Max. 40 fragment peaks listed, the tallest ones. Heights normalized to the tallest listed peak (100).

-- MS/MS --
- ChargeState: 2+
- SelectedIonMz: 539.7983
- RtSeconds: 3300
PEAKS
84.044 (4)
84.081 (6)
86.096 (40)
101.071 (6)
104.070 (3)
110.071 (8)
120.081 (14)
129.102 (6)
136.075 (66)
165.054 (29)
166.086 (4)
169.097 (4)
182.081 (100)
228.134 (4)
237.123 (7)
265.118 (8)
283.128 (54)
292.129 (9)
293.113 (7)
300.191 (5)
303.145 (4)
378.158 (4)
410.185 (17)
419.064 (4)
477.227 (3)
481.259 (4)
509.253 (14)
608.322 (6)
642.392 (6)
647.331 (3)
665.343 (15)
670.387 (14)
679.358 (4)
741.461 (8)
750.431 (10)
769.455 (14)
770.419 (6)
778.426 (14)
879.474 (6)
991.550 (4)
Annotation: 182.081 -> y1; 670.387 -> b6; 769.455 -> b7; 292.129 -> y2-H2O; 293.113 -> y2-NH3; 642.392 -> a6; 741.461 -> a7; 228.134 -> internal VQ; 84.044 -> Q-NH3 immonium; 86.096 -> L/I immonium; 101.071 -> Q immonium; 136.075 -> Y immonium
Assignment: TARDLLVQY
Match confidence: 90%
Modifications: none
Calculated mass: 1077.5819 Da
Bond coverage: 3 of 8
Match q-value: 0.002
Protein: Protein SDA1 homolog (SDAD1, Q9NVU7)
Protein positions: 242-250
Organism: Homo sapiens

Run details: Species in the dataset: Homo sapiens and Human immunodeficiency virus 1. Sample details: strain: CD4.221-C*12:02; material: B lymphoblastoid cells; treatment: HIV-1 NL4-3 infection; genotype: virus wild type; time: 3 days post infection; extract: HLA class I peptides (W6/32 immunoprecipitation); fraction: odd fraction pool. The samples were not digested with a protease. Data acquired on Q Exactive HF.